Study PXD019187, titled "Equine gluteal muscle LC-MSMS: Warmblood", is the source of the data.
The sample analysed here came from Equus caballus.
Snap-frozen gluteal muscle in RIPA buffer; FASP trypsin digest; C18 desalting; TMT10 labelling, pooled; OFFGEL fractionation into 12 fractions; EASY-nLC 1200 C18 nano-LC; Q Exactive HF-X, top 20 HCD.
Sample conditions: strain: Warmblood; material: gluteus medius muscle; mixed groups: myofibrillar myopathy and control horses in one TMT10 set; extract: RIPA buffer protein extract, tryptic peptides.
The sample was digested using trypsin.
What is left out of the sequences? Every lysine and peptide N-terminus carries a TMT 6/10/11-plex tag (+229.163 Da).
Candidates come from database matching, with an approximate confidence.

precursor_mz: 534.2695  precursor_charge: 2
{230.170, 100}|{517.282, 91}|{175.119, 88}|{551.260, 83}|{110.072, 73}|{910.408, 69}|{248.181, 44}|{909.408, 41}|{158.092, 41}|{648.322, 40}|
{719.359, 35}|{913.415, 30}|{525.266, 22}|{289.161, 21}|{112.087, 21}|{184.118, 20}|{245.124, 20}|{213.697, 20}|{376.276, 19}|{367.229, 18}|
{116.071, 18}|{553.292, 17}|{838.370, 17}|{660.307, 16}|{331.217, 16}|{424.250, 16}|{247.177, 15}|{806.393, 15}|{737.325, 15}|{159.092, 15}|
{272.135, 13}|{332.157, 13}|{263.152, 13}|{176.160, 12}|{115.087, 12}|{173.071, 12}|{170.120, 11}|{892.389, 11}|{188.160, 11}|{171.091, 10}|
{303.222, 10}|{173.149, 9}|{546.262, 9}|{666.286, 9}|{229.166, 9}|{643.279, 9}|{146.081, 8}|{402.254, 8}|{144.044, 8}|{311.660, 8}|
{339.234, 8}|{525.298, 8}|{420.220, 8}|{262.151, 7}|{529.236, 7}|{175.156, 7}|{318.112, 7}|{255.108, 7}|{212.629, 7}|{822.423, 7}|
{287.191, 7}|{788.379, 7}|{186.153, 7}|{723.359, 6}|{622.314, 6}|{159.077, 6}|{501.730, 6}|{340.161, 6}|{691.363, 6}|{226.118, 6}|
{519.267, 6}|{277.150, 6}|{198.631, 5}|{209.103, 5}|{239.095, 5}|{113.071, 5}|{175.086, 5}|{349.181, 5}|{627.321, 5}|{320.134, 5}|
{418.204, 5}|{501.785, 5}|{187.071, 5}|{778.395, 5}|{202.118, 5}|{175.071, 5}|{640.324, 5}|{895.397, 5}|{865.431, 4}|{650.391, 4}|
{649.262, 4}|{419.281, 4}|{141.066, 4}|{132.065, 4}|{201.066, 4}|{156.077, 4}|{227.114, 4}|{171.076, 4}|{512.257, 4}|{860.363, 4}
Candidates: {"TADMASSR": "99%"}
Modified residues: only the fixed ones
Formula: C39[13C]4H75N12[15N]O16S
Theoretical neutral mass: 1066.5280 Da
Precursor mass error: -3.3 ppm
Backbone bonds with an ion: 7 of 7
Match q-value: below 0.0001
Source protein: Microtubule-associated protein (MAP4, A0A3Q2LJQ0)
Protein's organism: Equus caballus
Measured neutral mass: 1066.524 Da
Order taken from the database: none
Fragment matches: 175.119 = y1 | 262.151 = y2 | 349.181 = y3 | 420.220 = y4 | 551.260 = y5 | 666.286 = y6 | 737.325 = y7 | 331.217 = b1 | 402.254 = b2 | 517.282 = b3 | 648.322 = b4 | 719.359 = b5 | 806.393 = b6 | 158.092 = y1-NH3 | 245.124 = y2-NH3 | 332.157 = y3-NH3 | 649.262 = y6-NH3 | 788.379 = b6-H2O | 303.222 = a1 | 691.363 = a5 | 778.395 = a6 | 525.266 = precursor-H2O++ | 318.112 = internal ADM | 112.087 = imm. R-NH3 | 230.170 = whole tag